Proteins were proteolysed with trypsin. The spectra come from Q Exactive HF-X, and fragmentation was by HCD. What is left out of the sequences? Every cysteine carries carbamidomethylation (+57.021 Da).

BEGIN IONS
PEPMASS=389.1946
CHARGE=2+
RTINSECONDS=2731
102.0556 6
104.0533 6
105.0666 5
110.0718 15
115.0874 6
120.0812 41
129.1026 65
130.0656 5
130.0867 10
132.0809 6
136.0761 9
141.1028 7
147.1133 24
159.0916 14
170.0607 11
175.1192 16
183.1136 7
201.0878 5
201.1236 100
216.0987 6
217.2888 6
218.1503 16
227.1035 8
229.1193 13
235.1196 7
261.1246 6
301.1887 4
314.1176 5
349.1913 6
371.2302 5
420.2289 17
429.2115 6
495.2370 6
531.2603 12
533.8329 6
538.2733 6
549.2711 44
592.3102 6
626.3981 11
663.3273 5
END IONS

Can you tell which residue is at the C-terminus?
K, lysine.

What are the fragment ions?
102.0556 -> immonium E; 104.0533 -> immonium M; 129.1026 -> y1-H2O; 130.0867 -> y1-NH3; 147.1133 -> y1; 201.0878 -> int. EA; 201.1236 -> a2; 218.1503 -> y2; 229.1193 -> b2; 349.1913 -> y3; 420.2289 -> y4; 531.2603 -> y5-H2O; 549.2711 -> y5

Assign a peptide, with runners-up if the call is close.
DLEAMAK
Conf.: secure

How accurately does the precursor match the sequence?
Calc. m/z 389.1942, error +1.0 ppm.

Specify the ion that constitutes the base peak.
The peak at m/z 201.1236 is assigned to a2, which represents the first 2 residues (DL), charge 1+, minus CO.

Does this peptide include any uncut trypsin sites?
No.

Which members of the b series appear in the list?
b2.